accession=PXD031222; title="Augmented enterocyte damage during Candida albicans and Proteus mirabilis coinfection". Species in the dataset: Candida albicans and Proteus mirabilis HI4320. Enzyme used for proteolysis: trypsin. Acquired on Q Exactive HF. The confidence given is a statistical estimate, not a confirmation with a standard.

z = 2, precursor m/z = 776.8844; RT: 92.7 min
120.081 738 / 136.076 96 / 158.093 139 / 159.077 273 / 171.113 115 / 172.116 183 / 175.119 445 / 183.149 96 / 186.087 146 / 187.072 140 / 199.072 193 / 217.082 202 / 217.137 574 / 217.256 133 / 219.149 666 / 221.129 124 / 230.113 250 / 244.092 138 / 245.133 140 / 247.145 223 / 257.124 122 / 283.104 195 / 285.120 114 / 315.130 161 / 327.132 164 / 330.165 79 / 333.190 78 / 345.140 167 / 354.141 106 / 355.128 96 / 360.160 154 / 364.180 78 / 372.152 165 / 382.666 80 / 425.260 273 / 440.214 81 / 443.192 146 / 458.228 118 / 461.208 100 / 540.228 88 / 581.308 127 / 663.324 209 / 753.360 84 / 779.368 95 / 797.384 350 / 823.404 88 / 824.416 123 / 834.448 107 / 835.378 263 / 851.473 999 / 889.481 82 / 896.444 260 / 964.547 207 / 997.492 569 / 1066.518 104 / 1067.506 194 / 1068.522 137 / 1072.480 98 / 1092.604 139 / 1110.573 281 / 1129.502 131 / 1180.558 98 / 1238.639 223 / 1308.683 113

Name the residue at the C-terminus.
Arginine [R].

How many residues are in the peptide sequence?
15 residues in total.

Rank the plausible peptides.
DAQGALTVSETTFGR
Chance of being right: 99%

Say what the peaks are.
[(175.119, "y1+"), (581.308, "y5+"), (797.384, "y7+"), (896.444, "y8+"), (997.492, "y9+"), (1110.573, "y10+"), (1238.639, "y12+"), (187.072, "b2+"), (315.130, "b3+"), (372.152, "b4+"), (443.192, "b5+"), (158.093, "y1-NH3+"), (779.368, "y7-H2O+"), (440.214, "y8-NH3++"), (354.141, "b4-H2O+"), (355.128, "b4-NH3+"), (159.077, "a2+"), (257.124, "internal-AQG"), (120.081, "Imm-F")]
Probably mixed in: MIDTQLPLTDLHR, 2+, precursor 776.91. Ions: b2+ 245.133, b3+ 360.160, y3+ 425.260, b4+ 461.208, y7+ 851.473